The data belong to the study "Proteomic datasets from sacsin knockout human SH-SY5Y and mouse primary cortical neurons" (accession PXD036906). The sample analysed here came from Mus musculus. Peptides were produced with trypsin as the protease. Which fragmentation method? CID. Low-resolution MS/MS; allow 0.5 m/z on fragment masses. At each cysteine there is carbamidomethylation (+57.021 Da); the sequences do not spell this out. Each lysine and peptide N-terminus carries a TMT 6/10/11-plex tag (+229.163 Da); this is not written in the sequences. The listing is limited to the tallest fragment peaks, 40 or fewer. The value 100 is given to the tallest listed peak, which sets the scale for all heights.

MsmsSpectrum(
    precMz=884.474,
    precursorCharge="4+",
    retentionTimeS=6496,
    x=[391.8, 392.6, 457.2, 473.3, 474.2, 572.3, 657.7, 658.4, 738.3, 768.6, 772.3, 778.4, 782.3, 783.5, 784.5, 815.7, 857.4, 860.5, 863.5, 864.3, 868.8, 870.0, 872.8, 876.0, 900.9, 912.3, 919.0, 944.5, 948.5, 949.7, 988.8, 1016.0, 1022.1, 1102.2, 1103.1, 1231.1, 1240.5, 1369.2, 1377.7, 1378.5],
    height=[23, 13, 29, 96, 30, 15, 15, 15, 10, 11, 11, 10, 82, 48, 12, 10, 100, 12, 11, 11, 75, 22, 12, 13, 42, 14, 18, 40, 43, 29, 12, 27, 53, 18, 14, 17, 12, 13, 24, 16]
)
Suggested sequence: VQPPSPLPSSIDSNSSPEEATQFQPIVPK
Assignment confidence: 90%
Next best: none in contention
Mods: only the fixed ones | Elemental formula: C152[13C]8H254N36[15N]2O51 | Theoretical neutral mass: 3533.8659 Da | Share of listed intensity explained: 54% | From protein: Ankyrin-2 (Ank2, Q8C8R3) | Protein positions: 2649-2677 | Organism: Mus musculus | Neutral mass: 3533.867 Da | Order not shown by the fragments: V1-Q2, P3-S5, P6-L7, P8-I11, D12-S15, P17-Q24, P25-I26, P28-K29
Peak identities:
y2: 473.3
y3: 572.3
y5: 782.3
y5^2+: 391.8
y14^2+: 900.9
y18^2+: 1102.2
b2: 457.2
b5: 738.3
b7: 948.5
b15^2+: 868.8
b16^2+: 912.3
b18-18^2+: 1016.0
y2 iso1: 474.2
y5 iso1: 783.5
b7 iso1: 949.7